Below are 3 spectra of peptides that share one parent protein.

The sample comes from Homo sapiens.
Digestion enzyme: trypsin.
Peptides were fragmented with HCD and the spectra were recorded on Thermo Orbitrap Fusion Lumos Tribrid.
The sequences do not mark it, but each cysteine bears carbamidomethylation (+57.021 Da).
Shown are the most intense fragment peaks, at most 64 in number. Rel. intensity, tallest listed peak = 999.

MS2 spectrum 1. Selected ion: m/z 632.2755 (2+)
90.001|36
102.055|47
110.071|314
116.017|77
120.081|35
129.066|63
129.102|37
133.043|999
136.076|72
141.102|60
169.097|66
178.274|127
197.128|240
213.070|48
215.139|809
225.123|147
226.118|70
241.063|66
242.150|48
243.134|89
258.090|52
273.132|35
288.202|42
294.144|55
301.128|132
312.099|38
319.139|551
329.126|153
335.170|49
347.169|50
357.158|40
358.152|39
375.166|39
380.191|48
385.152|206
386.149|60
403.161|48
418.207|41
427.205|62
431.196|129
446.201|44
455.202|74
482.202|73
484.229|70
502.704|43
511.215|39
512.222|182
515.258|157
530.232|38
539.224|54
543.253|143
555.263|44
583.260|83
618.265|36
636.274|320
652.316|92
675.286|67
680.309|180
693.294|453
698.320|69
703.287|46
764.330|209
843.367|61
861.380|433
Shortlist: {"EICPAGPGYHY": 0.99}
Peaks accounted for:
102.055 → a1
110.071 → imm. H
129.066 → internal AG
133.043 → imm. C(cam)
136.076 → imm. Y
141.102 → internal PA-CO
169.097 → internal PA
215.139 → a2
225.123 → b2-H2O
226.118 → internal PAG
243.134 → b2
258.090 → internal CP
301.128 → y2-H2O
319.139 → y2
329.126 → internal CPA
358.152 → internal GYH
375.166 → a3
380.191 → internal PAGPG
385.152 → b3-H2O
386.149 → internal CPAG
403.161 → b3
431.196 → y8^2
455.202 → internal PGYH
482.202 → y3
511.215 → y9^2
539.224 → y4
543.253 → internal PAGPGY
636.274 → y5
693.294 → y6
764.330 → y7
861.380 → y8

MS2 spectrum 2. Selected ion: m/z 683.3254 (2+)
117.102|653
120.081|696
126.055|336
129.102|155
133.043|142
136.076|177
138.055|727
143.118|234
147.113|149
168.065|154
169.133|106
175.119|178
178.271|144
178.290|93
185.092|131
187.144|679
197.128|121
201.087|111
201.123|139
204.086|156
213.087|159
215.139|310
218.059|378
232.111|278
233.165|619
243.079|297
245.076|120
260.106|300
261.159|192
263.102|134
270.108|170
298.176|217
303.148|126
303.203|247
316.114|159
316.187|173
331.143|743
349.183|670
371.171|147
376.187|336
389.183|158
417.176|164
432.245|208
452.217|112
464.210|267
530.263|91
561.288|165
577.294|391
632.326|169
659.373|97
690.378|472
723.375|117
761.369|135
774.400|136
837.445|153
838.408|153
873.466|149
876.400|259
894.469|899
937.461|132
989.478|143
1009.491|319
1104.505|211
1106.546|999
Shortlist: {"VCPDGFLLDSSR": 0.99}
Peaks accounted for:
120.081 → imm. F
133.043 → imm. C(cam)
175.119 → y1
232.111 → a2
260.106 → b2
270.108 → internal PDG
349.183 → y3
417.176 → internal PDGF
464.210 → y4
530.263 → internal PDGFL
577.294 → y5
690.378 → y6
837.445 → y7
894.469 → y8
1009.491 → y9
1104.505 → b10
1106.546 → y10

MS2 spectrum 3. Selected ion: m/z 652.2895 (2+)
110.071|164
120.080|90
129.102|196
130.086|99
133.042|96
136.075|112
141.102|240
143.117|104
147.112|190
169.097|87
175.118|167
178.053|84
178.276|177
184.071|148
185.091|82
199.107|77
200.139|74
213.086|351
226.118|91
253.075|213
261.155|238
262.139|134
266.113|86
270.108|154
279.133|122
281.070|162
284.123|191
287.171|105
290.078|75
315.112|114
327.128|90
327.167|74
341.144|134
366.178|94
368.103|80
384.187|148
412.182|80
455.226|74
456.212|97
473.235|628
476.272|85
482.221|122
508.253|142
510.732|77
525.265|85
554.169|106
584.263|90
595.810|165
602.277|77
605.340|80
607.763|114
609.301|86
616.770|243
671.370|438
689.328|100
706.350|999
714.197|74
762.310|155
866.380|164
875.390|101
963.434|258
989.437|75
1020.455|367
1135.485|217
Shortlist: {"APDGPCPTGFER": 0.99}
Peaks accounted for:
120.080 → imm. F
133.042 → imm. C(cam)
141.102 → a2
169.097 → b2
175.118 → y1
266.113 → b3-H2O
270.108 → internal PDG
284.123 → b3
315.112 → internal GPC
341.144 → b4
482.221 → y8^2
508.253 → y4
510.732 → y9^2
607.763 → y11-H2O^2
609.301 → y5
616.770 → y11^2
689.328 → y6-NH3
706.350 → y6
866.380 → y7
963.434 → y8
1020.455 → y9
1135.485 → y10

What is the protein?
Latent-transforming growth factor beta-binding protein 4 (LTBP4, Q8N2S1).